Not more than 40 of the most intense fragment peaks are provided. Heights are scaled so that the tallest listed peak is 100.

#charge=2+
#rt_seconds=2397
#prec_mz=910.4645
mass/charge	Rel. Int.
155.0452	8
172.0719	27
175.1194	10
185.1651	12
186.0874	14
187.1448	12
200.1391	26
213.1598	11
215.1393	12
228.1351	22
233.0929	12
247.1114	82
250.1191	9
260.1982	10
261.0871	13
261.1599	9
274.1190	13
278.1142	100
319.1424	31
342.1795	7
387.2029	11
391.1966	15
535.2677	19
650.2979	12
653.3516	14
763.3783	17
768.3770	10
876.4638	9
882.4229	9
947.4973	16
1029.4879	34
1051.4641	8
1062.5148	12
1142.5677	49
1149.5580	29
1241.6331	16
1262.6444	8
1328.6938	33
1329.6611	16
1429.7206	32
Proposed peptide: YNITSVIFNDYTEIK 99%
Mods: none
Molecular formula: C84H126N18O27
Theoretical neutral mass: 1818.9040 Da
Precursor error: +5.7 ppm
Matched intensity: 59%
Observed mass: 1818.914 Da
Order taken from the database: Y1-N2, Y11-E13, I14-K15
Assignments: [(260.1982, "y2"), (653.3516, "y5"), (768.3770, "y6"), (882.4229, "y7"), (1029.4879, "y8"), (1142.5677, "y9"), (1241.6331, "y10"), (1328.6938, "y11"), (1429.7206, "y12"), (278.1142, "b2"), (391.1966, "b3"), (261.0871, "b2-17"), (1149.5580, "b10-18"), (250.1191, "a2"), (185.1651, "internal VI-28"), (187.1448, "internal IT-28"), (200.1391, "internal NI-28"), (213.1598, "internal VI"), (215.1393, "internal IT"), (228.1351, "internal NI"), (261.1599, "internal IF")]
Probably co-isolated: GNFLFTSESVNEGHPDKIC(cam)DQISDAILDSC(cam)LR, 4+, precursor 910.18. Ions: b2 172.0719, y1 175.1194, b3 319.1424, y4 535.2677, y6 763.3783, y7 876.4638, y8 947.4973, y11 1262.6444

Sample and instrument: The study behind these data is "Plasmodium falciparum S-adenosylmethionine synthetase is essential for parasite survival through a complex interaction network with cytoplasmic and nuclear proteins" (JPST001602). Recorded for this sample: organism: Plasmodium falciparum; strain: NF54; extract: streptavidin pull-down of biotinylated proteins; method: nanoLC-MS/MS Orbitrap Exploris 480 DDA positive mode. Digest: trypsin. Precursor fragmentation: HCD.